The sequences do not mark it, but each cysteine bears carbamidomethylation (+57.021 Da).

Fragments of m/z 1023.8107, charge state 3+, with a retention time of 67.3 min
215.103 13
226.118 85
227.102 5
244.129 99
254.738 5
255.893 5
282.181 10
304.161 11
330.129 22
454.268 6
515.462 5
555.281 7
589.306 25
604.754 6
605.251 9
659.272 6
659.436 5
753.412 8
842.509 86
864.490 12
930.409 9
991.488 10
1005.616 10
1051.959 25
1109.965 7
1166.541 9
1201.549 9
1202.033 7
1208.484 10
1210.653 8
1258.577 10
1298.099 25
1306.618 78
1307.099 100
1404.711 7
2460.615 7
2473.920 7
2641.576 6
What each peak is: 215.10 = b_2, 282.18 = internal-PLA, 304.16 = y_2, 330.13 = b_3, 454.27 = internal-DKPL, 555.28 = b_5, 589.31 = y_4, 604.75 = y_9++, 605.25 = y_9++ isotope, 930.41 = y_15++, 1051.96 = y_17++, 1201.55 = y_20++, 1208.48 = y_9, 1210.65 = b_11, 1298.10 = y_22-NH3++, 1306.62 = y_22++
Peptide matches: {"DVDKPLAIDKDSLAHQDTCENDREER": "probable"}
Modified residues: only the fixed ones; Monoisotopic mass: 3068.4105 Da; Precursor error: -0.1 ppm; Matched intensity: 35%; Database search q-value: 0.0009; Taxon: Mus musculus; Observed mass: 3068.410 Da; Order not fixed by the main ion series: D1-V2, A7-D9, K10-D11, S12-D17, T18-D22, R23-E24, E25-R26

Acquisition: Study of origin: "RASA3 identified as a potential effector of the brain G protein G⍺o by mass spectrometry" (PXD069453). Sample species: Mus musculus. Recorded for this sample: material: whole brain lysate immunoprecipitate; treatment: anti-Gαo IP, GTPγS; dose: 100 µM nucleotide; extract: gel plug in-gel tryptic digest. Proteins were cut into peptides with trypsin. Instrument: Q Exactive Plus; fragmentation: HCD.